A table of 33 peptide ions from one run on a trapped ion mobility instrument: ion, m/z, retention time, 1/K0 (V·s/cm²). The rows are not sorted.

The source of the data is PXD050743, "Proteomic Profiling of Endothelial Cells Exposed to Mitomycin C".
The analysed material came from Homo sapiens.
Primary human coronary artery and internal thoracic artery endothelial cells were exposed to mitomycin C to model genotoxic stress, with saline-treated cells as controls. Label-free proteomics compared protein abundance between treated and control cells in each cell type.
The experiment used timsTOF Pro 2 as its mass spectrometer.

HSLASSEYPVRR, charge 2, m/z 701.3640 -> 1/K0 1.010, RT 9.8 min
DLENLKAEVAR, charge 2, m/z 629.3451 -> 1/K0 0.957, RT 22.2 min
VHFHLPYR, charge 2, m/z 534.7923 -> 1/K0 0.903, RT 20.6 min
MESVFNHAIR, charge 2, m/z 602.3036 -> 1/K0 0.934, RT 21.2 min
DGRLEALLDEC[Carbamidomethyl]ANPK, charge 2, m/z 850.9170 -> 1/K0 1.097, RT 33.6 min
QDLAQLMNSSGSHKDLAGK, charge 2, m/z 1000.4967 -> 1/K0 1.210, RT 23.5 min
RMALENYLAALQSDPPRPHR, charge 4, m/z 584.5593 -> 1/K0 0.863, RT 41.8 min
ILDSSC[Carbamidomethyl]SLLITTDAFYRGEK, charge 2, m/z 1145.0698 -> 1/K0 1.335, RT 49.5 min
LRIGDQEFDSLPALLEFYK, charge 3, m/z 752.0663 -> 1/K0 0.906, RT 60.9 min
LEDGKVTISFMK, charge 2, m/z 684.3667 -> 1/K0 0.998, RT 31.2 min
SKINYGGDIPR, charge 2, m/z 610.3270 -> 1/K0 0.967, RT 14.6 min
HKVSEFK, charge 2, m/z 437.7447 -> 1/K0 0.791, RT 5.8 min
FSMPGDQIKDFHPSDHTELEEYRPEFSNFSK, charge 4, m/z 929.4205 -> 1/K0 1.089, RT 43.1 min
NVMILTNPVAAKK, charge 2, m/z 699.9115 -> 1/K0 1.043, RT 28.4 min
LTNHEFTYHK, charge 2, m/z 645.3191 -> 1/K0 0.967, RT 9.4 min
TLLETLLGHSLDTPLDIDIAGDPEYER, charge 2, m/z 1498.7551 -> 1/K0 1.502, RT 62.0 min
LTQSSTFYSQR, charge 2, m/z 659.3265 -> 1/K0 0.963, RT 14.7 min
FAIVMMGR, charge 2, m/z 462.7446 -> 1/K0 0.810, RT 38.1 min
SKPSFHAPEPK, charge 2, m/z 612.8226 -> 1/K0 0.955, RT 9.8 min
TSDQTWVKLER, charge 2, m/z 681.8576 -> 1/K0 0.981, RT 20.9 min
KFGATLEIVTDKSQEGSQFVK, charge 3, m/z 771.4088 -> 1/K0 0.973, RT 33.3 min
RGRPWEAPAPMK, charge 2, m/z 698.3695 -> 1/K0 0.980, RT 14.6 min
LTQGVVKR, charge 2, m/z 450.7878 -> 1/K0 0.843, RT 7.3 min
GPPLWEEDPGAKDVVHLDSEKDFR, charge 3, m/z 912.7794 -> 1/K0 1.011, RT 36.2 min
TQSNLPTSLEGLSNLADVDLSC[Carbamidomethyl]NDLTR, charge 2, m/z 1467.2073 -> 1/K0 1.436, RT 58.5 min
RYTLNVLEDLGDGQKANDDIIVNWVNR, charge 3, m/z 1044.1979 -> 1/K0 1.090, RT 56.0 min
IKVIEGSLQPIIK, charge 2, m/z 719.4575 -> 1/K0 1.038, RT 36.5 min
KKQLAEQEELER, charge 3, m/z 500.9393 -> 1/K0 0.788, RT 8.6 min
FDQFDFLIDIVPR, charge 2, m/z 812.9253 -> 1/K0 1.056, RT 62.6 min
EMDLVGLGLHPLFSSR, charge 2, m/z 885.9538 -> 1/K0 1.151, RT 56.4 min
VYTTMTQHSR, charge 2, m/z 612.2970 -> 1/K0 0.957, RT 7.8 min
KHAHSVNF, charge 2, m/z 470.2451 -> 1/K0 0.817, RT 6.9 min
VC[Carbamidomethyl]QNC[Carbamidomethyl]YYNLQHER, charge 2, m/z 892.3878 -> 1/K0 1.123, RT 13.6 min